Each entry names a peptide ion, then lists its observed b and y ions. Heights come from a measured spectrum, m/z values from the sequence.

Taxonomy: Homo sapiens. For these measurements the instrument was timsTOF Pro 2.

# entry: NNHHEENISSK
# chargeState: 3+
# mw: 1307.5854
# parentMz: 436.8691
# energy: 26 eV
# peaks
234.145 | 424 "y2"; 252.109 | 803 "b4++"; 316.630 | 833 "b5++"; 321.177 | 591 "y3"
366.152 | 970 "b3"; 381.152 | 788 "b6++"; 434.261 | 197 "y4"; 438.173 | 955 "b7++"
472.228 | 788 "y8++"; 503.211 | 712 "b4"; 538.231 | 651 "b9++"; 540.757 | 1000 "y9++"
548.304 | 955 "y5"; 581.747 | 439 "b10++"; 597.779 | 682 "y10++"; 632.254 | 470 "b5"
677.346 | 606 "y6"; 806.389 | 167 "y7"; 875.339 | 667 "b7"; 943.448 | 151 "y8"
END

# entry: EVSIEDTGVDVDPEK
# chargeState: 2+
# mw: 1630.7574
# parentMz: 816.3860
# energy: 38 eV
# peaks
229.118 | 366 "b2"; 276.155 | 301 "y2"; 316.150 | 382 "b3"; 373.208 | 675 "y3"
429.234 | 358 "b4"; 488.235 | 585 "y4"; 558.277 | 406 "b5"; 587.304 | 455 "y5"
673.304 | 455 "b6"; 702.330 | 374 "y6"; 774.352 | 179 "b7"; 801.399 | 309 "y7"
831.373 | 350 "b8"; 858.420 | 1000 "y8"; 930.441 | 309 "b9"; 959.468 | 439 "y9"
1074.495 | 236 "y10"; 1203.538 | 89 "y11"; 1403.654 | 163 "y13"
END

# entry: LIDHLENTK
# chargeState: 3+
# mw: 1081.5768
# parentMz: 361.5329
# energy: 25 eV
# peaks
362.203 | 347 "y3"; 371.198 | 694 "y6++"; 428.712 | 722 "y7++"; 479.261 | 181 "b4"
491.246 | 639 "y4"; 592.345 | 458 "b5"; 604.330 | 1000 "y5"; 741.389 | 319 "y6"
856.416 | 431 "y7"
END

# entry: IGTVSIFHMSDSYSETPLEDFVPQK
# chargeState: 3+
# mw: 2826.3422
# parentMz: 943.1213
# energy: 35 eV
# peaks
272.160 | 417 "b3"; 372.224 | 798 "y3"; 536.787 | 750 "y9++"; 537.276 | 333 "b10++"
587.311 | 917 "y10++"; 618.361 | 726 "y5"; 638.306 | 750 "b12++"; 718.413 | 333 "b7"
719.837 | 131 "b13++"; 733.388 | 452 "y6"; 763.353 | 560 "b14++"; 827.875 | 238 "b15++"
862.430 | 143 "y7"; 877.910 | 1000 "y15++"; 878.398 | 750 "b16++"; 926.925 | 655 "b17++"
986.946 | 274 "y17++"; 1047.988 | 464 "b19++"; 1072.567 | 536 "y9"; 1173.615 | 417 "y10"
1188.572 | 357 "b11"; 1228.570 | 131 "b22++"; 1229.068 | 369 "y21++"
END

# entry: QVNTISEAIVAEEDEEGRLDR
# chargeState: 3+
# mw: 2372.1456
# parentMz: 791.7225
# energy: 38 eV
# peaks
228.134 | 149 "b2"; 290.146 | 156 "y2"; 342.177 | 227 "b3"; 373.201 | 390 "y6++"
403.230 | 461 "y3"; 437.723 | 298 "y7++"; 443.225 | 312 "b4"; 495.236 | 404 "y8++"
556.309 | 78 "b5"; 616.353 | 255 "y5"; 624.279 | 319 "y10++"; 643.341 | 206 "b6"
659.797 | 454 "y11++"; 709.331 | 461 "y12++"; 765.873 | 518 "y13++"; 801.392 | 241 "y14++"
865.913 | 312 "y15++"; 874.438 | 78 "y7"; 909.429 | 1000 "y16++"; 956.505 | 270 "b9"
965.971 | 85 "y17++"; 989.465 | 262 "y8"; 1016.495 | 85 "y18++"; 1073.517 | 277 "y19++"
1247.550 | 291 "y10"
END